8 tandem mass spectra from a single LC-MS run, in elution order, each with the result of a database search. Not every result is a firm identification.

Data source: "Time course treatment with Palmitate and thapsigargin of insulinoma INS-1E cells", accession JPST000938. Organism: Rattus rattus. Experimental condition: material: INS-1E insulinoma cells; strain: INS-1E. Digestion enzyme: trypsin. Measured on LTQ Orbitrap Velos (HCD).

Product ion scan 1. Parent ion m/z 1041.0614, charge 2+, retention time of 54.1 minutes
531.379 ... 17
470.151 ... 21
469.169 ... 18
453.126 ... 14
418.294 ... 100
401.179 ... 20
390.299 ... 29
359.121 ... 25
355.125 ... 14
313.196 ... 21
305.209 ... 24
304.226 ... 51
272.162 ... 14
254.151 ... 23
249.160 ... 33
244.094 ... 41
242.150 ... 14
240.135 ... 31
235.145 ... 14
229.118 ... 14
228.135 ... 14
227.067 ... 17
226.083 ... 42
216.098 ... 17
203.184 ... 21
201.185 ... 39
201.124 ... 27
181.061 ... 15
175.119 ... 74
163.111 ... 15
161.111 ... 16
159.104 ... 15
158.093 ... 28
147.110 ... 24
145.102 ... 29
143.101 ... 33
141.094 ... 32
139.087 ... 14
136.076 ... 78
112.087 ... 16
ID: (itraq8)-LLQNEDLGTVYLNER 60%; or other 40%
Interpreted peaks:
531.379 ... 17 <b2>
470.151 ... 21 <?>
469.169 ... 18 <?>
453.126 ... 14 <?>
418.294 ... 100 <b1>
401.179 ... 20 <y3-NH3>
390.299 ... 29 <a1>
359.121 ... 25 <internal NED>
355.125 ... 14 <?>
313.196 ... 21 <?>
305.209 ... 24 <intact tag>
304.226 ... 51 <?>
272.162 ... 14 <internal LGT>
254.151 ... 23 <internal LGT-H2O>
249.160 ... 33 <?>
244.094 ... 41 <?>
242.150 ... 14 <?>
240.135 ... 31 <?>
235.145 ... 14 <?>
229.118 ... 14 <?>
228.135 ... 14 <?>
227.067 ... 17 <?>
226.083 ... 42 <?>
216.098 ... 17 <?>
203.184 ... 21 <?>
201.185 ... 39 <?>
201.124 ... 27 <?>
181.061 ... 15 <?>
175.119 ... 74 <y1>
163.111 ... 15 <?>
161.111 ... 16 <?>
159.104 ... 15 <?>
158.093 ... 28 <y1-NH3>
147.110 ... 24 <?>
145.102 ... 29 <?>
143.101 ... 33 <?>
141.094 ... 32 <?>
139.087 ... 14 <?>
136.076 ... 78 <imm Y>
112.087 ... 16 <imm R-NH3>

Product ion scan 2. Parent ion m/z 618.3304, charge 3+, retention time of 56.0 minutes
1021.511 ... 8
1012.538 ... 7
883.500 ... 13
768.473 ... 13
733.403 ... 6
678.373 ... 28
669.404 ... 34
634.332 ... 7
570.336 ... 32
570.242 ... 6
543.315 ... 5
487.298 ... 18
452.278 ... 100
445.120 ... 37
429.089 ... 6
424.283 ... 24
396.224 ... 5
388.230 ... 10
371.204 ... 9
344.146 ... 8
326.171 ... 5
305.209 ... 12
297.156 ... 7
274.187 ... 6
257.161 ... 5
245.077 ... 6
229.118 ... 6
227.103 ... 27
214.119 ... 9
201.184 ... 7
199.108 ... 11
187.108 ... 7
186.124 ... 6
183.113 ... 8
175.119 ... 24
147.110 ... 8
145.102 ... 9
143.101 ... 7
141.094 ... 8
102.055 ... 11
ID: (itraq8)-FPEVEDVVM(ox)VNVR 99%
Intensity explained: 80%
Bonds covered: 9 of 12
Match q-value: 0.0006
Source protein: Eukaryotic translation initiation factor 2 subunit 1 (Eif2s1, P68101)
Interpreted peaks:
1021.511 ... 8 <b6>
1012.538 ... 7 <y9-CH4SO>
883.500 ... 13 <y8-CH4SO>
768.473 ... 13 <y7-CH4SO>
733.403 ... 6 <y6>
678.373 ... 28 <b3>
669.404 ... 34 <y6-CH4SO>
634.332 ... 7 <y5>
570.336 ... 32 <y5-CH4SO>
570.242 ... 6 <internal PEVED>
543.315 ... 5 <?>
487.298 ... 18 <y4>
452.278 ... 100 <b1>
445.120 ... 37 <?>
429.089 ... 6 <?>
424.283 ... 24 <a1>
396.224 ... 5 <?>
388.230 ... 10 <y3>
371.204 ... 9 <y3-NH3>
344.146 ... 8 <internal VED>
326.171 ... 5 <internal PEV>
305.209 ... 12 <intact tag>
297.156 ... 7 <?>
274.187 ... 6 <y2>
257.161 ... 5 <y2-NH3>
245.077 ... 6 <internal ED>
229.118 ... 6 <internal EV>
227.103 ... 27 <internal PE>
214.119 ... 9 <internal VN>
201.184 ... 7 <?>
199.108 ... 11 <internal PE-CO>
187.108 ... 7 <?>
186.124 ... 6 <internal VN-CO>
183.113 ... 8 <?>
175.119 ... 24 <y1>
147.110 ... 8 <?>
145.102 ... 9 <?>
143.101 ... 7 <?>
141.094 ... 8 <?>
102.055 ... 11 <imm E>

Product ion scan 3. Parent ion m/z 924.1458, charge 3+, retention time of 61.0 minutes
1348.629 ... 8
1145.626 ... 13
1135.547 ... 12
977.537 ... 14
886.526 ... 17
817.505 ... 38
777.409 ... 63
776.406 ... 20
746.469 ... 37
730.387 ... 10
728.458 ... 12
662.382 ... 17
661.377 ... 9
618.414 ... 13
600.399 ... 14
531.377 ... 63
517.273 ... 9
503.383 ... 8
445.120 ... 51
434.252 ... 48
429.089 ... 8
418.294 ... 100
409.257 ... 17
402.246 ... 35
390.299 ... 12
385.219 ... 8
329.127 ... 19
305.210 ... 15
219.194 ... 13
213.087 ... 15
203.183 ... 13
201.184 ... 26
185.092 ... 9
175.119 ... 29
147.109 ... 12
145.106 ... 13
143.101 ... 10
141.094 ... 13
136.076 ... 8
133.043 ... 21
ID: (itraq8)-LISQAC(cam)VSIFPDSGNFNVDNIR 90%
Intensity explained: 56%
Bonds covered: 11 of 21
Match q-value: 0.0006
Source protein: T-complex protein 1 subunit theta (Cct8, D4ACB8)
Interpreted peaks:
1348.629 ... 8 <?>
1145.626 ... 13 <b8-H2O>
1135.547 ... 12 <y10>
977.537 ... 14 <b6>
886.526 ... 17 <?>
817.505 ... 38 <b5>
777.409 ... 63 <?>
776.406 ... 20 <?>
746.469 ... 37 <b4>
730.387 ... 10 <y6>
728.458 ... 12 <b4-H2O>
662.382 ... 17 <?>
661.377 ... 9 <?>
618.414 ... 13 <b3>
600.399 ... 14 <b3-H2O>
531.377 ... 63 <b2>
517.273 ... 9 <y4>
503.383 ... 8 <a2>
445.120 ... 51 <?>
434.252 ... 48 <?>
429.089 ... 8 <?>
418.294 ... 100 <b1>
409.257 ... 17 <?>
402.246 ... 35 <y3>
390.299 ... 12 <a1>
385.219 ... 8 <y3-NH3>
329.127 ... 19 <?>
305.210 ... 15 <intact tag>
219.194 ... 13 <?>
213.087 ... 15 <internal PD>
203.183 ... 13 <?>
201.184 ... 26 <?>
185.092 ... 9 <internal PD-CO>
175.119 ... 29 <y1>
147.109 ... 12 <?>
145.106 ... 13 <?>
143.101 ... 10 <?>
141.094 ... 13 <?>
136.076 ... 8 <?>
133.043 ... 21 <imm C(cam)>

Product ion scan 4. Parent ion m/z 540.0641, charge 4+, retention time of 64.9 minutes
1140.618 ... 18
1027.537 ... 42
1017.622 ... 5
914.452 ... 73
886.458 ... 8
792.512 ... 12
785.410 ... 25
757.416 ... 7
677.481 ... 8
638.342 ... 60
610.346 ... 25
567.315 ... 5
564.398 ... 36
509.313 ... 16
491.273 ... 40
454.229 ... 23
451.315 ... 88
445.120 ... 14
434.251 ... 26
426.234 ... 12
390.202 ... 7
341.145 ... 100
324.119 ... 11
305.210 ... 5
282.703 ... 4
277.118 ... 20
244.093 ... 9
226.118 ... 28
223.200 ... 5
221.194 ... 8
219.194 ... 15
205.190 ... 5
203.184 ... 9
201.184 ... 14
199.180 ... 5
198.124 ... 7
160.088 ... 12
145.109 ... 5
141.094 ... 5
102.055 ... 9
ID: (itraq8)-EGFFELIPQDLIK(itraq8) 99%
Intensity explained: 86%
Bonds covered: 11 of 12
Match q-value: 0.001
Interpreted peaks:
1140.618 ... 18 <b7>
1027.537 ... 42 <b6>
1017.622 ... 5 <y6>
914.452 ... 73 <b5>
886.458 ... 8 <a5>
792.512 ... 12 <y4>
785.410 ... 25 <b4>
757.416 ... 7 <a4>
677.481 ... 8 <y3>
638.342 ... 60 <b3>
610.346 ... 25 <a3>
567.315 ... 5 <internal PQDLI>
564.398 ... 36 <y2>
509.313 ... 16 <y6 2+>
491.273 ... 40 <b2>
454.229 ... 23 <internal IPQD>
451.315 ... 88 <y1>
445.120 ... 14 <?>
434.251 ... 26 <b1>
426.234 ... 12 <?>
390.202 ... 7 <internal FEL>
341.145 ... 100 <internal PQD>
324.119 ... 11 <?>
305.210 ... 5 <intact tag>
282.703 ... 4 <y2 2+>
277.118 ... 20 <internal FE>
244.093 ... 9 <internal QD>
226.118 ... 28 <internal PQ>
223.200 ... 5 <?>
221.194 ... 8 <?>
219.194 ... 15 <?>
205.190 ... 5 <?>
203.184 ... 9 <?>
201.184 ... 14 <?>
199.180 ... 5 <?>
198.124 ... 7 <internal PQ-CO>
160.088 ... 12 <?>
145.109 ... 5 <?>
141.094 ... 5 <?>
102.055 ... 9 <imm E>

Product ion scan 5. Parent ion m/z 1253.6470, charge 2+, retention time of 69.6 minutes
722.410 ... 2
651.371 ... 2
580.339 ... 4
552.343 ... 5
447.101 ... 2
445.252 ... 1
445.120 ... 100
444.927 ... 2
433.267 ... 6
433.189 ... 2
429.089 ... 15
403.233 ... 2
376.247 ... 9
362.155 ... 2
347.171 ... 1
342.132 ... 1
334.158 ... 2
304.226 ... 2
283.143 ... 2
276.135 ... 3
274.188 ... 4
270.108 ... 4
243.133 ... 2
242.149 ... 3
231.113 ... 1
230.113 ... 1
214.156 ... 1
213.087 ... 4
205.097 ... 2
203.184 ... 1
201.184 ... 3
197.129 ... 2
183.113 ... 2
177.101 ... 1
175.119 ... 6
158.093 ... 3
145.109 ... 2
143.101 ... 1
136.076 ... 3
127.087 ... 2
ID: (itraq8)-AGFAALQLEYFFTAGPDEVR 90%
Intensity explained: 26%
Bonds covered: 8 of 19
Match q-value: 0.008
Source protein: Obg-like ATPase 1 (Ola1, A0JPJ7)
Interpreted peaks:
722.410 ... 2 <b5>
651.371 ... 2 <b4>
580.339 ... 4 <b3>
552.343 ... 5 <a3>
447.101 ... 2 <?>
445.252 ... 1 <?>
445.120 ... 100 <?>
444.927 ... 2 <?>
433.267 ... 6 <b2>
433.189 ... 2 <?>
429.089 ... 15 <?>
403.233 ... 2 <y3>
376.247 ... 9 <b1>
362.155 ... 2 <?>
347.171 ... 1 <internal GFAA>
342.132 ... 1 <internal PDE>
334.158 ... 2 <?>
304.226 ... 2 <?>
283.143 ... 2 <?>
276.135 ... 3 <internal GFA>
274.188 ... 4 <y2>
270.108 ... 4 <internal GPD>
243.133 ... 2 <?>
242.149 ... 3 <?>
231.113 ... 1 <?>
230.113 ... 1 <internal TAG>
214.156 ... 1 <?>
213.087 ... 4 <?>
205.097 ... 2 <?>
203.184 ... 1 <?>
201.184 ... 3 <?>
197.129 ... 2 <?>
183.113 ... 2 <?>
177.101 ... 1 <?>
175.119 ... 6 <y1>
158.093 ... 3 <y1-NH3>
145.109 ... 2 <?>
143.101 ... 1 <?>
136.076 ... 3 <imm Y>
127.087 ... 2 <?>

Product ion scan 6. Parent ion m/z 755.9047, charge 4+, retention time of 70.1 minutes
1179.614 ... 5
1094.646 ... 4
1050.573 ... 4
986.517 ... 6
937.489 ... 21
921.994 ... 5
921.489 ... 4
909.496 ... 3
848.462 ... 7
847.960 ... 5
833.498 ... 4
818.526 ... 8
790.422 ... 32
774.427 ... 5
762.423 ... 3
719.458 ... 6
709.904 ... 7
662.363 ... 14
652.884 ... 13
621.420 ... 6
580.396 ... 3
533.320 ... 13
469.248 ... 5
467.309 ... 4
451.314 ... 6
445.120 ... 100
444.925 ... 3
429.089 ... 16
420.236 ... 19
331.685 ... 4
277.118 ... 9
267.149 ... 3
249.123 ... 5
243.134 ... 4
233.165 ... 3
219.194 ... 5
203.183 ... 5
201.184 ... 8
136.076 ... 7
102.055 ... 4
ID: (itraq8)-DIEQFIEFFENPAFRPDGLK(itraq8) 99%
Intensity explained: 51%
Bonds covered: 14 of 19
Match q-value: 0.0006
Interpreted peaks:
1179.614 ... 5 <b7>
1094.646 ... 4 <?>
1050.573 ... 4 <b6>
986.517 ... 6 <?>
937.489 ... 21 <b5>
921.994 ... 5 <y13 2+ M+1>
921.489 ... 4 <y13 2+>
909.496 ... 3 <a5>
848.462 ... 7 <y12 2+ M+1>
847.960 ... 5 <y12 2+>
833.498 ... 4 <y5>
818.526 ... 8 <?>
790.422 ... 32 <b4>
774.427 ... 5 <y11 2+>
762.423 ... 3 <a4>
719.458 ... 6 <?>
709.904 ... 7 <y10 2+>
662.363 ... 14 <b3>
652.884 ... 13 <y9 2+>
621.420 ... 6 <y3>
580.396 ... 3 <?>
533.320 ... 13 <b2>
469.248 ... 5 <?>
467.309 ... 4 <?>
451.314 ... 6 <y1>
445.120 ... 100 <?>
444.925 ... 3 <?>
429.089 ... 16 <?>
420.236 ... 19 <b1>
331.685 ... 4 <?>
277.118 ... 9 <internal EF>
267.149 ... 3 <?>
249.123 ... 5 <internal EF-CO>
243.134 ... 4 <internal IE>
233.165 ... 3 <?>
219.194 ... 5 <?>
203.183 ... 5 <?>
201.184 ... 8 <?>
136.076 ... 7 <?>
102.055 ... 4 <imm E>

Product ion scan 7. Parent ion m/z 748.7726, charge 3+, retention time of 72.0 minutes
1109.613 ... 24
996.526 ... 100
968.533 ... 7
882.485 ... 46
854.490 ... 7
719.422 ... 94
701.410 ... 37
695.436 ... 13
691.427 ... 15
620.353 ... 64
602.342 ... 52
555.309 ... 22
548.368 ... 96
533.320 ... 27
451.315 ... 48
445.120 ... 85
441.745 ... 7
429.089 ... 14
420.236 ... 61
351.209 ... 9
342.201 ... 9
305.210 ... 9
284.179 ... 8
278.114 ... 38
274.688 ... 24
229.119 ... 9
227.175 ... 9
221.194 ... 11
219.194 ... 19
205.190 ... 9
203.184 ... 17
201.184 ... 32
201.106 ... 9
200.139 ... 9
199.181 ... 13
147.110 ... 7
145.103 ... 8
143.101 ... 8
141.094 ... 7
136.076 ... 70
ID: (itraq8)-DLSVYNLLLDVFPK(itraq8) 99%
Intensity explained: 76%
Bonds covered: 10 of 13
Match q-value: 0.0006
Source protein: Evolutionarily conserved signaling intermediate in Toll pathway, mitochondrial (Ecsit, Q5XIC2)
Interpreted peaks:
1109.613 ... 24 <b7>
996.526 ... 100 <b6>
968.533 ... 7 <a6>
882.485 ... 46 <b5>
854.490 ... 7 <a5>
719.422 ... 94 <b4>
701.410 ... 37 <b4-H2O>
695.436 ... 13 <y3>
691.427 ... 15 <a4>
620.353 ... 64 <b3>
602.342 ... 52 <b3-H2O>
555.309 ... 22 <?>
548.368 ... 96 <y2>
533.320 ... 27 <b2>
451.315 ... 48 <y1>
445.120 ... 85 <?>
441.745 ... 7 <?>
429.089 ... 14 <?>
420.236 ... 61 <b1>
351.209 ... 9 <?>
342.201 ... 9 <internal LLD>
305.210 ... 9 <intact tag>
284.179 ... 8 <?>
278.114 ... 38 <internal YN>
274.688 ... 24 <y2 2+>
229.119 ... 9 <internal LD>
227.175 ... 9 <internal LL>
221.194 ... 11 <?>
219.194 ... 19 <?>
205.190 ... 9 <?>
203.184 ... 17 <?>
201.184 ... 32 <?>
201.106 ... 9 <?>
200.139 ... 9 <?>
199.181 ... 13 <internal LL-CO>
147.110 ... 7 <?>
145.103 ... 8 <?>
143.101 ... 8 <?>
141.094 ... 7 <?>
136.076 ... 70 <imm Y>

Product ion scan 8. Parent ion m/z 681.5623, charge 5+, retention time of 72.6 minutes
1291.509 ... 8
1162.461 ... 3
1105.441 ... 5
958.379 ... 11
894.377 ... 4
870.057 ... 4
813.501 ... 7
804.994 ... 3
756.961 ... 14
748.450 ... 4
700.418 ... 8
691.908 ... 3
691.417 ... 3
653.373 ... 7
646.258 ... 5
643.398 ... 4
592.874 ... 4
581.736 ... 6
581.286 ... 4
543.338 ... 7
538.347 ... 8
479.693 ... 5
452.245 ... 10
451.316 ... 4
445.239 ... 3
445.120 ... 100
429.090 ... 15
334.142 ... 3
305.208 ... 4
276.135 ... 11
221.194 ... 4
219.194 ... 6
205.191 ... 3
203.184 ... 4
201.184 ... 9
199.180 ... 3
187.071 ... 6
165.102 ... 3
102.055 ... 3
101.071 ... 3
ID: (itraq8)-M(ox)EM(ox)DDFGEVFQIILNTVK(itraq8)DSK(itraq8) 99%
Intensity explained: 42%
Bonds covered: 15 of 20
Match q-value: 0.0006
Interpreted peaks:
1291.509 ... 8 <b8>
1162.461 ... 3 <b7>
1105.441 ... 5 <b6>
958.379 ... 11 <b5>
894.377 ... 4 <b5-CH4SO>
870.057 ... 4 <?>
813.501 ... 7 <y9 2+>
804.994 ... 3 <y9-NH3 2+>
756.961 ... 14 <y8 2+>
748.450 ... 4 <y8-NH3 2+>
700.418 ... 8 <y7 2+>
691.908 ... 3 <y7-NH3 2+>
691.417 ... 3 <y7-H2O 2+>
653.373 ... 7 <y3>
646.258 ... 5 <?>
643.398 ... 4 <y6 2+>
592.874 ... 4 <y5 2+>
581.736 ... 6 <?>
581.286 ... 4 <b2>
543.338 ... 7 <y4 2+>
538.347 ... 8 <y2>
479.693 ... 5 <?>
452.245 ... 10 <b1>
451.316 ... 4 <y1>
445.239 ... 3 <?>
445.120 ... 100 <?>
429.090 ... 15 <?>
334.142 ... 3 <internal FGE>
305.208 ... 4 <intact tag>
276.135 ... 11 <?>
221.194 ... 4 <?>
219.194 ... 6 <?>
205.191 ... 3 <?>
203.184 ... 4 <?>
201.184 ... 9 <?>
199.180 ... 3 <?>
187.071 ... 6 <?>
165.102 ... 3 <?>
102.055 ... 3 <imm E>
101.071 ... 3 <imm Q>